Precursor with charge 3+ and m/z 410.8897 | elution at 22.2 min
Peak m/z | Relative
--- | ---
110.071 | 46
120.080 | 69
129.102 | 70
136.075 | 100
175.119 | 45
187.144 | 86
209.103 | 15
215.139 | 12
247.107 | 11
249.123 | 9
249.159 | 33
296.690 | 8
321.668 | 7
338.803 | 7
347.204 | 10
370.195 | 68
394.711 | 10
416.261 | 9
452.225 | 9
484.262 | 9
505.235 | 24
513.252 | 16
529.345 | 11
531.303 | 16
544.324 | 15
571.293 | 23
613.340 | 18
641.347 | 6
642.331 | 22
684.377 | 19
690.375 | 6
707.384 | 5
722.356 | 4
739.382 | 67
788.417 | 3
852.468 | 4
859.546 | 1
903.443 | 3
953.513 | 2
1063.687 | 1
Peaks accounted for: y1 at 175.119; y4 at 513.252; y5 at 641.347; y6 at 788.417; y6^2 at 394.711; y7 at 903.443; y7^2 at 452.225; b2 at 215.139; a2 at 187.144; imm. H at 110.071; imm. F at 120.080
Putative peptide: TLIDFKSNHR (95%)
Modifications: none; Formula: C54H87N17O16; Precursor mass error: -3.6 ppm; Share of listed intensity explained: 34%; Bond coverage: 6 of 9
Further peaks fit a co-eluting peptide: LYTLPASHATR (3+), giving y3 at 347.204; y4 at 484.262; y5 at 571.293; y6 at 642.331; y7 at 739.382; y8 at 852.468; y9 at 953.513

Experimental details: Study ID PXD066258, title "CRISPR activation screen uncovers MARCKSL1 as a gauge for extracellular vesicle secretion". Taxonomy: Homo sapiens. The study asks how cells balance plasma membrane budding and late endosome fusion in extracellular vesicle release, following up a CRISPRa screen that identified MARCKSL1 as a regulator of CD63 surface display. These runs are gel bands from TurboID proximity biotinylation pull-downs used to find MARCKSL1 interaction partners in human cells. TurboID streptavidin pull-down gel bands; reduction, alkylation, in-gel trypsin digestion. Proteolysis: trypsin. Precursors were fragmented using HCD.